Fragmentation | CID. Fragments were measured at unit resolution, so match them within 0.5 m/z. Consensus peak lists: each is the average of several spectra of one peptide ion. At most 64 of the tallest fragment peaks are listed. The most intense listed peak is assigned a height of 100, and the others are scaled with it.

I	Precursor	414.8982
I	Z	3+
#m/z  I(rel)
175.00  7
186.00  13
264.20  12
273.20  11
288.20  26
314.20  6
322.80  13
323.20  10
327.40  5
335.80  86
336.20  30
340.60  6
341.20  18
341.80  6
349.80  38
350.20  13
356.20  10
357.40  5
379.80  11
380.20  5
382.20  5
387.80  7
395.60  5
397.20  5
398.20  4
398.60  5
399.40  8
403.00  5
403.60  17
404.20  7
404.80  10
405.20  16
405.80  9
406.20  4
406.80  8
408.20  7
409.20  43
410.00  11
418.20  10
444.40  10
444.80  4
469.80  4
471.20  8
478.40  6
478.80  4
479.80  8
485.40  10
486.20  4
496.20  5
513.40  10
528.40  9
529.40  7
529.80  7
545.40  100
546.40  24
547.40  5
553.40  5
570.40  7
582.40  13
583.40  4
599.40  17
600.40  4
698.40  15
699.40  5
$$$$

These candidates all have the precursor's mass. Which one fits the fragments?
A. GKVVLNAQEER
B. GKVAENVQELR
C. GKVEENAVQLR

B, sequence GKVAENVQELR. Tally of matched b and y ions: 7 for A, 16 for B and 6 for C.

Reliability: almost certain, 99%
Ions assigned:
y1: 175.00
b2: 186.00
y4++: 273.20
y2: 288.20
y5++: 322.80
b7++: 349.80
b4: 356.20
y6++: 379.80
precursor-H2O+++: 409.20
y7++: 444.40
b9++: 478.40
y8++: 479.80
b5: 485.40
b5 isotope: 486.20
y4: 545.40
y4 isotope: 546.40
b6: 599.40
b6 isotope: 600.40
b7: 698.40
b7 isotope: 699.40